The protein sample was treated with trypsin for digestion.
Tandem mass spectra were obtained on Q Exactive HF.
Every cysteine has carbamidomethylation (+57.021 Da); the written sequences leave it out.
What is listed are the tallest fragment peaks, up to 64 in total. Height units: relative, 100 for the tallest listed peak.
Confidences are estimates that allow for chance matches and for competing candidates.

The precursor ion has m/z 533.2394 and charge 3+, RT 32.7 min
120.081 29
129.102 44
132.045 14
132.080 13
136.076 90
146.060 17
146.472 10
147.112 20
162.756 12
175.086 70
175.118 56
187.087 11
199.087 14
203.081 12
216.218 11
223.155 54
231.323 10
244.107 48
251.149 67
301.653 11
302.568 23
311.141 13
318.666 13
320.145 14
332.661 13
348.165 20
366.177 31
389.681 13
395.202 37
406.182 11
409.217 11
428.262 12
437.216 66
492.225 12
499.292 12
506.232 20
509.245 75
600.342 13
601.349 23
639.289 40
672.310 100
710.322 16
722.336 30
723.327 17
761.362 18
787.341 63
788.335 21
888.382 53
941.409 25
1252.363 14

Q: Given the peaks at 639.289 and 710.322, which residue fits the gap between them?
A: The two peaks differ by 71.033; this matches alanine (A), residue mass 71.037.

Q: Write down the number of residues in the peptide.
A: It has 13 residues.

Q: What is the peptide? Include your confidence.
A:
1) HLDAW[Oxidation]ATDYNGYR [90%]

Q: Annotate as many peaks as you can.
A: 136.08 is imm Y | 175.12 is y1 | 223.16 is a2 | 251.15 is b2 | 311.14 is b5-H2O++ | 320.15 is b5++ | 348.17 is b3-H2O | 366.18 is b3 | 395.20 is y3 | 406.18 is b7++ | 409.22 is a4 | 437.22 is b4 | 492.23 is y4-NH3 | 509.25 is y4 | 639.29 is b5 | 672.31 is y5 | 710.32 is b6 | 787.34 is y6 | 888.38 is y7 | 941.41 is y8-H2O

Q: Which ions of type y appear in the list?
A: y1, y3, y4, y5, y6 and y7.

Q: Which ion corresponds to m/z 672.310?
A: mz=672.310; ion=y5; description=the last 5 residues (YNGYR), charge 1+

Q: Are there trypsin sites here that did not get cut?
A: None were missed.